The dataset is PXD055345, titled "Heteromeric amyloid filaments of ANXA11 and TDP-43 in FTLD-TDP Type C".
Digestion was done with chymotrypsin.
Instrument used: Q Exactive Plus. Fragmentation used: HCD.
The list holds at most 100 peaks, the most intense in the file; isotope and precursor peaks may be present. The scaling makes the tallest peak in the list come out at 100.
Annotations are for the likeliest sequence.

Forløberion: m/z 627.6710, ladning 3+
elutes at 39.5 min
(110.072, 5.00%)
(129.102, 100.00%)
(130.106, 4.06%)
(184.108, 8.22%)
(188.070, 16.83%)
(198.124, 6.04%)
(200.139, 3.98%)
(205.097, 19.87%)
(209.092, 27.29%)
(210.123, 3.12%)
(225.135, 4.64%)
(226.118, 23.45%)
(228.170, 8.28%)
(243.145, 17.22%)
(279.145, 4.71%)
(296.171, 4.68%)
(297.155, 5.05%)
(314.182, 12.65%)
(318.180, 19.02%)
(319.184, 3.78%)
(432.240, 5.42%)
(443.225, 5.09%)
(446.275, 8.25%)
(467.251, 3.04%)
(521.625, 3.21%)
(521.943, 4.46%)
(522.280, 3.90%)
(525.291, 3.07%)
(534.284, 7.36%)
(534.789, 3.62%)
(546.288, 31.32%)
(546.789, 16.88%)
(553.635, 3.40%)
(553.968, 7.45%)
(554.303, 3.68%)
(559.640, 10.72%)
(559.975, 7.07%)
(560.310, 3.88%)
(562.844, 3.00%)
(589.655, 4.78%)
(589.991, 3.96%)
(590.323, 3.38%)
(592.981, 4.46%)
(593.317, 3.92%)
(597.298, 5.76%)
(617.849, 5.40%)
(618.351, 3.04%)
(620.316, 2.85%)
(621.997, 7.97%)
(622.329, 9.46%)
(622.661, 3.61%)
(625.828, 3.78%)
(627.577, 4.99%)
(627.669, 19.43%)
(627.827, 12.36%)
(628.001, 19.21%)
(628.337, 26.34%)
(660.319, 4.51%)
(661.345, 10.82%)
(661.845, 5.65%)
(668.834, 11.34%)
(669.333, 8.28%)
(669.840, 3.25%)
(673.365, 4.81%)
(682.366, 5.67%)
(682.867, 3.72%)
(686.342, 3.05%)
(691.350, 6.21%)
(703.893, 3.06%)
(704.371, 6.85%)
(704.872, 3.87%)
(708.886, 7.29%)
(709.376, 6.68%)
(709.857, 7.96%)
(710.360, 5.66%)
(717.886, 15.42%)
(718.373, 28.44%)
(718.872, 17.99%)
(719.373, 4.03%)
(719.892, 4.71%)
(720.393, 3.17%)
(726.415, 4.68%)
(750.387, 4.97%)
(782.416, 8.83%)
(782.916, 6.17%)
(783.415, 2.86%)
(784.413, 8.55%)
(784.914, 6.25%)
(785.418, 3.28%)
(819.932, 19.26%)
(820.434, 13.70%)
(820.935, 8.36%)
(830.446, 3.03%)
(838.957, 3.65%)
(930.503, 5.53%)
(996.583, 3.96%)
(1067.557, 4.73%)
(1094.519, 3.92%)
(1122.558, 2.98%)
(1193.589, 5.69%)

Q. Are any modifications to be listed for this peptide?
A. No, there is none to report.

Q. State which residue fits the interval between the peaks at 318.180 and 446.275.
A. The residue mass of lysine (K) is 128.095, which matches the gap of 128.095.

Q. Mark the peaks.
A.
m/z 205.097: y1
m/z 318.180: y2
m/z 446.275: y3
m/z 930.503: y8
m/z 1067.557: y9
m/z 534.284: y9^2
m/z 719.892: y13^2
m/z 784.413: y14^2
m/z 819.932: y15^2
m/z 589.655: y16^3
m/z 243.145: b2
m/z 314.182: b3
m/z 443.225: b4
m/z 686.342: b7
m/z 668.834: b13^2
m/z 718.373: b14^2
m/z 782.416: b15^2
m/z 838.957: b16^2
m/z 225.135: b2-H2O
m/z 226.118: b2-NH3
m/z 296.171: b3-H2O
m/z 297.155: b3-NH3
m/z 597.298: b6-H2O
m/z 467.251: b9-H2O^2
m/z 660.319: b13-NH3^2
m/z 709.857: b14-NH3^2
m/z 830.446: b16-NH3^2
m/z 621.997: precursor-NH3^3
m/z 627.669: precursor^3
m/z 110.072: imm(H)
m/z 319.184: y2 isotope
m/z 534.789: y9^2 isotope
m/z 589.991: y16^3 isotope
m/z 590.323: y16^3 2nd isotope
m/z 622.329: precursor-NH3^3 isotope
m/z 622.661: precursor-NH3^3 2nd isotope
m/z 628.001: precursor^3 isotope
m/z 628.337: precursor^3 2nd isotope
m/z 669.333: b13^2 isotope
m/z 669.840: b13^2 2nd isotope
m/z 710.360: b14-NH3^2 isotope
m/z 718.872: b14^2 isotope
m/z 719.373: b14^2 2nd isotope
m/z 720.393: y13^2 isotope
m/z 782.916: b15^2 isotope
m/z 783.415: b15^2 2nd isotope
m/z 784.914: y14^2 isotope
m/z 785.418: y14^2 2nd isotope
m/z 820.434: y15^2 isotope
m/z 820.935: y15^2 2nd isotope

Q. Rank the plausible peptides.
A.
* NKAETAAKHGEAQVKIW (0.99)